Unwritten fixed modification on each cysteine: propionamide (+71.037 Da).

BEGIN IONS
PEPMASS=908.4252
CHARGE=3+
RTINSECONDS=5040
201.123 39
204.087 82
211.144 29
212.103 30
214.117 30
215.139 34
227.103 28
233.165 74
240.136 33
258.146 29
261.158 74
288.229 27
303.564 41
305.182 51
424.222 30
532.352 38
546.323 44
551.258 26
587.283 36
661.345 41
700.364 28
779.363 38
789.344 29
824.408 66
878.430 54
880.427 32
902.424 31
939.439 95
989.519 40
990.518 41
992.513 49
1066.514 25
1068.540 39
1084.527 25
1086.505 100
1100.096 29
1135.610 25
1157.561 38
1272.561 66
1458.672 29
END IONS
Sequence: IFYYIDSLSYSVDAFDYDLQTGK
Certainty: strong, 90%
Modified residues: none; Theoretical neutral mass: 2722.2690 Da; Error: -5.6 ppm; Bond coverage: 14 of 22; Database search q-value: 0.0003; From protein: Regucalcin (RGN, Q9TTJ5); Position in protein: 164-186; Observed mass: 2722.254 Da
What each peak is:
201.123,SL internal
233.165,a2
261.158,b2
305.182,y3
424.222,b3
546.323,y5
587.283,b4
661.345,y6
700.364,b5
824.408,y7
902.424,b7
939.439,y8
1084.527,b9-H2O
1086.505,y9
1157.561,y10
1272.561,y11
1458.672,y13

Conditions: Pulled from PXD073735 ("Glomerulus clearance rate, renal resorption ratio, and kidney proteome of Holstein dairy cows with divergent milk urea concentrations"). Organism: Bos taurus. Conditions of this sample: strain: German Holstein; material: kidney cortex and medulla; medium: total mixed ration, 15% crude protein. Protein digestion was performed with trypsin. What were the spectra measured on? Q Exactive HF.